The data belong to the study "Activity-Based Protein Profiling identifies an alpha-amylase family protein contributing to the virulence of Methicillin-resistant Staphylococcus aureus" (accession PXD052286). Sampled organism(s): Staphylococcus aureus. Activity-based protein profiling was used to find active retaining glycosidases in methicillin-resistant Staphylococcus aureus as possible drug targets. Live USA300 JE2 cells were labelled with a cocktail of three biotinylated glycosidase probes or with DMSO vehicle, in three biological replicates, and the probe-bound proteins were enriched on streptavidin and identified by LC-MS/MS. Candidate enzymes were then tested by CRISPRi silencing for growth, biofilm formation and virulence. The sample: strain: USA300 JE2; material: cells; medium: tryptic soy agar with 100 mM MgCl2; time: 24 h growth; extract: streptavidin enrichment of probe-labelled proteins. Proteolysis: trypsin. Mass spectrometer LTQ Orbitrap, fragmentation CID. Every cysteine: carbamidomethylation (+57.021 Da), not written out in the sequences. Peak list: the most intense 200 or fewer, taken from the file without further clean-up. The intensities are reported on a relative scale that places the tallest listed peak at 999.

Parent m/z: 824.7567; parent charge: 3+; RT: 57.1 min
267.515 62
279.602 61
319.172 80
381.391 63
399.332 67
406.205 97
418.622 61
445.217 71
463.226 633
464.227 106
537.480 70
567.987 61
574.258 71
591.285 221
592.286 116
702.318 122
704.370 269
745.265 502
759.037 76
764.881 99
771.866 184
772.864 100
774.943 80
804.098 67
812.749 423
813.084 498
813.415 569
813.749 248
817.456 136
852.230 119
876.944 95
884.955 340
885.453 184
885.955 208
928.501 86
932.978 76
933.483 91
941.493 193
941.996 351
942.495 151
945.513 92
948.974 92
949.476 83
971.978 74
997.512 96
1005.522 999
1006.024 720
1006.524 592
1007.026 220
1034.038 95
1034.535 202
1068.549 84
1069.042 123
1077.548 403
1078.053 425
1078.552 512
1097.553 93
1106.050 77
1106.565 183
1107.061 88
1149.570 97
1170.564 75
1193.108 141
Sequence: QEHGLDMIVIDYLQLIQGSGSR
Confidence: probable
Not ruled out: none
Molecular formula: C107H174N30O35S
Intensity explained: 64%
Cleavages seen: 9 of 21
Neutral mass: 2471.248 Da
Fragment assignments: y3 319.172, y4 406.205, y5-H2O 445.217, y5 463.226, y5 M+1 464.227, y6-NH3 574.258, y6 591.285, y6 M+1 592.286, y7 704.370, y8 817.456, b15^2+ 884.955, b15^2+ M+1 885.453, b15^2+ M+2 885.955, b16-NH3^2+ 932.978, b16-NH3^2+ M+1 933.483, b16^2+ 941.493, b16^2+ M+1 941.996, b16^2+ M+2 942.495, y9 945.513, b17^2+ 1005.522, b17^2+ M+1 1006.024, b17^2+ M+2 1006.524, b17^2+ M+3 1007.026, b18^2+ 1034.038, b18^2+ M+1 1034.535, b19-H2O^2+ 1068.549, b19-NH3^2+ 1069.042, b19^2+ 1077.548, b19^2+ M+1 1078.053, b19^2+ M+2 1078.552, b20-NH3^2+ 1097.553, b20^2+ 1106.050, b21^2+ 1149.570